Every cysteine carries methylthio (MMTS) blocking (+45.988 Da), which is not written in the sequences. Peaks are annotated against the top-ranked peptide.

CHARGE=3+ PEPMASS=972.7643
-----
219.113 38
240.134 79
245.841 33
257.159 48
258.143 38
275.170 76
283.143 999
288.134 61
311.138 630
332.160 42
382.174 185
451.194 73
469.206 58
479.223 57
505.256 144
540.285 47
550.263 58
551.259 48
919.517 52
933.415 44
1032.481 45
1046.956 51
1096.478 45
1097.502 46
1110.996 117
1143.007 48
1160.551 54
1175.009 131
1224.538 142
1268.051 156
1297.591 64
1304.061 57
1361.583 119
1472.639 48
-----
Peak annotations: y(2)+ at 275.170; y(4)+ at 505.256; y(9)+ at 1096.478; y(10)+ at 1224.538; y(11)+ at 1361.583; y(20)++ at 1175.009; y(22)++ at 1268.051; b(2)+ at 311.138; b(3)+ at 382.174; b(4)+ at 469.206; y(2)-H2O+ at 257.159; y(2)-NH3+ at 258.143; y(8)-CH4SO+ at 933.415; y(9)-CH4SO+ at 1032.481; y(11)-CH4SO+ at 1297.591; y(12)-NH3+ at 1472.639; y(20)-CH4SO++ at 1143.007; b(4)-H2O+ at 451.194; b(5)-H2O+ at 550.263; a(2)+ at 283.143; int(FA) at 219.113
Best candidate: YFASVEEENSATVQHQVEM[Oxidation]SETEQK (fairly confident, 90%)
PTMs: oxidation on M19 | Molecular formula: C122H186N32O49S | Calculated monoisotopic mass: 2915.2767 Da | Share of listed intensity explained: 81% | Bond coverage: 9 of 24 | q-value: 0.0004 | Source protein: Myosin-2 (MYO2, P19524) | Position in protein: 180-204 | Residues the ladder does not order: Y1-F2, E6-Q14, V17-E21, T22-E23, Q24-K25

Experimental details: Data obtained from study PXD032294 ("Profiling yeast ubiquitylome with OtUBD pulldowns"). Organism of origin: Saccharomyces cerevisiae. Sample conditions: material: whole cell lysate, affinity pulldown eluate; medium: YPD; time: mid-exponential phase. Proteolytic enzyme: trypsin. Instrument: Q Exactive.